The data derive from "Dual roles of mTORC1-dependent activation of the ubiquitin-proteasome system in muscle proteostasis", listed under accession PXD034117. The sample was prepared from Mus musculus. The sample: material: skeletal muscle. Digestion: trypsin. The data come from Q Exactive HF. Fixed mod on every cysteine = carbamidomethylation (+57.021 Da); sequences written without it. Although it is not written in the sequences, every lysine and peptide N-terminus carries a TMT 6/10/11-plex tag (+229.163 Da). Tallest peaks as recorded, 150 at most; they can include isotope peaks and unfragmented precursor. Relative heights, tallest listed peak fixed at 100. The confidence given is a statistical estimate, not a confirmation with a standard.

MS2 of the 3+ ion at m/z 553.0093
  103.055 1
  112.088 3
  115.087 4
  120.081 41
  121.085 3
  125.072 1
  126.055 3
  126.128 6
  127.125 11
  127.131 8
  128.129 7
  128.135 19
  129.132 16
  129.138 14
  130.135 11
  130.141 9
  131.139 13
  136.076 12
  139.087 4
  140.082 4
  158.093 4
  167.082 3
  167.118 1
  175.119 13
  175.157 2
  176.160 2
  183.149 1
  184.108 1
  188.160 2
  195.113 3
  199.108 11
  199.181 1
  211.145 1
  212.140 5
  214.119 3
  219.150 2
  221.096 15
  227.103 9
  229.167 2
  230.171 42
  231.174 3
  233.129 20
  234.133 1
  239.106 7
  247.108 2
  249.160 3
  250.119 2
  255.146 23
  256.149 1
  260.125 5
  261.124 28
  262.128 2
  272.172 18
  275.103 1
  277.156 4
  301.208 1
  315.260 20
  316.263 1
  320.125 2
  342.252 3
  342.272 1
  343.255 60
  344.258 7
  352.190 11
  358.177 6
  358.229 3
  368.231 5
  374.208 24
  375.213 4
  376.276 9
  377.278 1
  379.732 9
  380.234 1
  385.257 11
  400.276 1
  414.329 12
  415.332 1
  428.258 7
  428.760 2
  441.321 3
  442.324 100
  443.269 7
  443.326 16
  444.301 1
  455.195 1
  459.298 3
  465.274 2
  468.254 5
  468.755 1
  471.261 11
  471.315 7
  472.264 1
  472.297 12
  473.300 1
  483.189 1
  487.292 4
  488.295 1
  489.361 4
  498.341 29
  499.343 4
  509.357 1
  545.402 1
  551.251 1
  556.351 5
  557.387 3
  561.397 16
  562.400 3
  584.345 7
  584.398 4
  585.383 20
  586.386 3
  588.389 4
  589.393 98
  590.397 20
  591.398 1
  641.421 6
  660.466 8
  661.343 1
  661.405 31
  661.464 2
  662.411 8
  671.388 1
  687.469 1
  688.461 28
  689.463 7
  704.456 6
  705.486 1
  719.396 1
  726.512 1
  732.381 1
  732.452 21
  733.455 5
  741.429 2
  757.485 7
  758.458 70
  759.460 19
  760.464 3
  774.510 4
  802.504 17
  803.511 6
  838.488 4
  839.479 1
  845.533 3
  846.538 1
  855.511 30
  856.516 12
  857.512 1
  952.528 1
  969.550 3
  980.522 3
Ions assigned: 112.088 (Imm-R-NH3) | 120.081 (Imm-F) | 121.085 (Imm-F 13C) | 126.128 (tag reporter) | 127.125 (tag reporter) | 127.131 (tag reporter) | 128.129 (tag reporter) | 128.135 (tag reporter) | 129.132 (tag reporter) | 129.138 (tag reporter) | 130.135 (tag reporter) | 130.141 (tag reporter) | 131.139 (tag reporter) | 136.076 (Imm-Y) | 158.093 (y1-NH3) | 167.118 (internal PP-CO) | 175.119 (y1) | 183.149 (internal LP-CO) | 195.113 (internal PP) | 211.145 (internal LP) | 214.119 (internal VN) | 230.171 (cleaved tag) | 231.174 (cleaved tag 13C) | 233.129 (internal PY-CO) | 234.133 (internal PY-CO 13C) | 249.160 (internal YL-CO) | 255.146 (y2-NH3) | 256.149 (y2-NH3 13C) | 261.124 (internal PY) | 262.128 (internal PY 13C) | 272.172 (y2) | 277.156 (internal YL) | 315.260 (a1) | 316.263 (a1 13C) | 343.255 (b1) | 344.258 (b1 13C) | 358.177 (internal PPY) | 368.231 (y3-NH3) | 374.208 (internal PYL) | 375.213 (internal PYL 13C) | 379.732 (y6++) | 380.234 (y6++ 13C) | 385.257 (y3) | 414.329 (a2) | 415.332 (a2 13C) | 428.258 (y7++) | 428.760 (y7++ 13C) | 442.324 (b2) | 443.326 (b2 13C) | 471.261 (internal PPYL) | 472.264 (internal PPYL 13C) | 487.292 (internal PYLL) | 488.295 (internal PYLL 13C) | 498.341 (y4) | 499.343 (y4 13C) | 561.397 (a3) | 562.400 (a3 13C) | 584.345 (internal PPYLL) | 589.393 (b3) | 590.397 (b3 13C) | 591.398 (b3 13C2) | 660.466 (a4) | 661.405 (y5) | 661.464 (a4 13C) | 662.411 (y5 13C) | 688.461 (b4) | 689.463 (b4 13C) | 741.429 (y6-NH3) | 758.458 (y6) | 759.460 (y6 13C) | 760.464 (y6 13C2) | 774.510 (a5) | 802.504 (b5) | 803.511 (b5 13C) | 838.488 (y7-NH3) | 855.511 (y7) | 856.516 (y7 13C) | 952.528 (y8-NH3) | 969.550 (y8)
Best hit: LVFVNPPYLLPR
Confidence: very high
Modifications: only the fixed ones | Precursor mass error: +5.7 ppm | Intensity explained: 80% | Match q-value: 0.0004 | Organism: Mus musculus | Measured neutral mass: 1656.006 Da